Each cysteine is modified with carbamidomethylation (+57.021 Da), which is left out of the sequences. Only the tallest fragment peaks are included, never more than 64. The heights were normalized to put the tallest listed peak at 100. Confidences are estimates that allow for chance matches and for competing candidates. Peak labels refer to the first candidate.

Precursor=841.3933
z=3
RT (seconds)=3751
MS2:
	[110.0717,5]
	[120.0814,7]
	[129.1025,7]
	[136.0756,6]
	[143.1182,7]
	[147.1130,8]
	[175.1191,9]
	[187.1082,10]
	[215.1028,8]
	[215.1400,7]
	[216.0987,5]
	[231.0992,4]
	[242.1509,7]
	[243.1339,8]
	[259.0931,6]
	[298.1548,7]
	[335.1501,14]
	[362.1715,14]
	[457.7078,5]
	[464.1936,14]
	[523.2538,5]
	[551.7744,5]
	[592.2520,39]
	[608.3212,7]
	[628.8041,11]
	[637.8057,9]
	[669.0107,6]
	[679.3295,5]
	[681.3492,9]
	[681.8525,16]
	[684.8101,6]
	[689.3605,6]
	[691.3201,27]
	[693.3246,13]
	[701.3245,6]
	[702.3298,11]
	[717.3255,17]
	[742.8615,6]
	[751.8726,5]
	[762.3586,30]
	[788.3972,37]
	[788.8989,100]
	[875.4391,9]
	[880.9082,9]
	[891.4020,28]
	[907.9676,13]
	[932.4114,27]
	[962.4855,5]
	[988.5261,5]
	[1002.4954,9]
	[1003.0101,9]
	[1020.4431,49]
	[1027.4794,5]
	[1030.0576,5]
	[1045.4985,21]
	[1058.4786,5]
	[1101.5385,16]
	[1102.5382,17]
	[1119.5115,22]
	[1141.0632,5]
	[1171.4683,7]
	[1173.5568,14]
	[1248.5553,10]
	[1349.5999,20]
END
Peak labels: 1020.44 -> y8 | 592.25 -> y4 | 762.36 -> y6 | 891.40 -> y7 | 932.41 -> b8 | 691.32 -> y5 | 1119.51 -> y9 | 1045.50 -> b9 | 1349.60 -> y11 | 717.33 -> b6 | 1173.56 -> b10 | 464.19 -> y3 | 335.15 -> y2 | 693.32 -> b12-H2O^2 | 628.80 -> b11-H2O^2 | 702.33 -> b12^2 | 1248.56 -> y10 | 637.81 -> b11^2 | 175.12 -> y1 | 880.91 -> b15^2 | 242.15 -> int(QL) | 742.86 -> b13-H2O^2 | 259.09 -> int(EE) | 523.25 -> b9^2 | 216.10 -> int(SQ) | 457.71 -> b8-H2O^2 | 231.10 -> int(TE)
First choice: [Carbamyl]-KMDADLSQLQTEVEEAVQECR
Confidence: secure
Modified residues: carbamylation on the N-terminus
Explained intensity: 51%
Cleavages seen: 14 of 20
Organism: Homo sapiens
Observed mass: 2521.158 Da

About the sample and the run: The sample derives from Homo sapiens. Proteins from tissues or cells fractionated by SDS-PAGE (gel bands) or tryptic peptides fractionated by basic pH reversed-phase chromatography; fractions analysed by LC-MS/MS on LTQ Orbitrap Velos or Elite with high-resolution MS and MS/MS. Recorded for this sample: clinical group: histologically normal; time: adult; material: heart; extract: SDS-PAGE gel protein fractionation; method: gel fractionation, LTQ Orbitrap Velos; fraction: 06. Peptides were generated by digestion with trypsin. Method used for fragmentation: HCD.